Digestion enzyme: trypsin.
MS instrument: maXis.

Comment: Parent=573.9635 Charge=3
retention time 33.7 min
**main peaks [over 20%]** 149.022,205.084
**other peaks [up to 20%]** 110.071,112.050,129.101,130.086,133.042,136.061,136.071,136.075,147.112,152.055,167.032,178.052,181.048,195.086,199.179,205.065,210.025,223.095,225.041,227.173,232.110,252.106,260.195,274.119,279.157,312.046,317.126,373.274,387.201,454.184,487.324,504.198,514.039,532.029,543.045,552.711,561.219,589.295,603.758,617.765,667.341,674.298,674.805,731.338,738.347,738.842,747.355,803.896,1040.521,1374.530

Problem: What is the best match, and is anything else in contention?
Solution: ILC(+57.02)VGHGEETHNLLK [near certain]

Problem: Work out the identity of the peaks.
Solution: Imm-H 110.07, y1-H2O 129.10, y1-NH3 130.09, Imm-C(cam) 133.04, y1 147.11, a2 199.18, b2 227.17, internal GHG 252.11, y2 260.20, internal C(+57.02)VG 317.13, y3 373.27, b3 387.20, internal C(+57.02)VGH 454.18, y4 487.32, y10++ 589.30, y12++ 667.34, b12++ 674.30, y13-H2O++ 738.35, y13-NH3++ 738.84, y13++ 747.36, y14++ 803.90, y9 1040.52

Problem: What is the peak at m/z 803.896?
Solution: The peak at m/z 803.896 belongs to y14++, i.e. the last 14 residues (LCVGHGEETHNLLK), charge 2+.